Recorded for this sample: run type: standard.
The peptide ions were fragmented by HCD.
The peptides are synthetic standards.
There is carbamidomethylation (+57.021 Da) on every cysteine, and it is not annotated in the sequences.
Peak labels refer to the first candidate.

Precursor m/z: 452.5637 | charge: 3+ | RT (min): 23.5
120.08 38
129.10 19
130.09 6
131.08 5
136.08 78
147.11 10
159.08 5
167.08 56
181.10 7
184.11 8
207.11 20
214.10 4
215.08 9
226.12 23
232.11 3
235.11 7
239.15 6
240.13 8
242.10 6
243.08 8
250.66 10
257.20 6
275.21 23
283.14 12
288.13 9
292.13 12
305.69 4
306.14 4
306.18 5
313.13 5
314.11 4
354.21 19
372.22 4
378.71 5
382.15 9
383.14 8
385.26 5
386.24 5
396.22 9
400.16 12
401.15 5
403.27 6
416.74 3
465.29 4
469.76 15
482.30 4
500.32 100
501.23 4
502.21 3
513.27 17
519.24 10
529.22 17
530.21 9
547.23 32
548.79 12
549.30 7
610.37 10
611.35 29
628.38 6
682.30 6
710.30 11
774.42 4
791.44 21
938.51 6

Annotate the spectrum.
120.08 imm F | 129.10 y1-H2O | 130.09 y1-NH3 | 131.08 int AS-CO | 136.08 imm Y | 147.11 y1 | 159.08 int AS | 207.11 int SF-CO | 226.12 int QP | 232.11 a2 | 235.11 int SF | 242.10 b2-H2O | 243.08 b2-NH3 | 250.66 y4++ | 257.20 y2-H2O | 275.21 y2 | 288.13 int ASF-H2O | 292.13 int YQ | 306.14 int ASF | 306.18 y5-NH3++ | 313.13 b3-H2O | 314.11 b3-NH3 | 354.21 int PQK | 385.26 y3-H2O | 386.24 y3-NH3 | 396.22 y6++ | 400.16 b4-H2O | 401.15 b4-NH3 | 403.27 y3 | 469.76 y7++ | 500.32 y4 | 513.27 y8++ | 547.23 b5-H2O | 548.79 y9++ | 611.35 y5-NH3 | 628.38 y5 | 710.30 b6-H2O | 774.42 y6-NH3 | 791.44 y6 | 938.51 y7

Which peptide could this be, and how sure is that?
QMASFYQPQKK
Certainty: confident, 99%
Lower-ranked matches: none